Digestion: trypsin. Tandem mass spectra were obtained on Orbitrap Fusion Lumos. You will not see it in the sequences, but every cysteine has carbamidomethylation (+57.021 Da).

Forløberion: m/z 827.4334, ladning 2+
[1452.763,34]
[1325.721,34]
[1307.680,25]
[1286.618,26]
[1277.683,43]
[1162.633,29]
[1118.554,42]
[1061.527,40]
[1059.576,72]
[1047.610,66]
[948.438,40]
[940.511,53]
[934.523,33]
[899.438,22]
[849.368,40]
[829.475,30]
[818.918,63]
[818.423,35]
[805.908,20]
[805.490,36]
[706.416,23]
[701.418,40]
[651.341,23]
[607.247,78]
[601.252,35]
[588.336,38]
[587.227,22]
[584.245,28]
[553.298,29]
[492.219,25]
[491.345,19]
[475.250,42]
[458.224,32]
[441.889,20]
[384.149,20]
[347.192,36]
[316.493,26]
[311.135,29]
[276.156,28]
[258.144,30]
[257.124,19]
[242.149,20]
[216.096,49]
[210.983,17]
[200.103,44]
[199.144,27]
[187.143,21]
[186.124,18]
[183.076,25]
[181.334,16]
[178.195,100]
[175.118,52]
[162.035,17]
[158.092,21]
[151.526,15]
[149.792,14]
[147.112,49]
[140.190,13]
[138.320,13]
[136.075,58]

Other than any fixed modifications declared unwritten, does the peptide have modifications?
Nope.

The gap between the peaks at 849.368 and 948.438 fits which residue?
The gap is 99.070, which matches valine (V), residue mass 99.068.

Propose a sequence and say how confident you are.
YGRDDLEVIGLTFR [very high, 99%]

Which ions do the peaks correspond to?
  607.247 b5
  1047.610 y9
  818.918 precursor-NH3++
  136.075 Y immonium
  175.118 y1
  1277.683 y11
  1118.554 b10
  1061.527 b9
  849.368 b7
  948.438 b8
  805.490 y7
  818.423 precursor-H2O++
  934.523 y8
  1162.633 y10
  492.219 b4
  706.416 y6
  158.092 y1-NH3

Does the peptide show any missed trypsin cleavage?
1 (after R3).

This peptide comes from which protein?
Arrestin-C (ARR3, P36575), residues 59 to 72.

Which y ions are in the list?
y1, y6, y7, y8, y9, y10 and y11.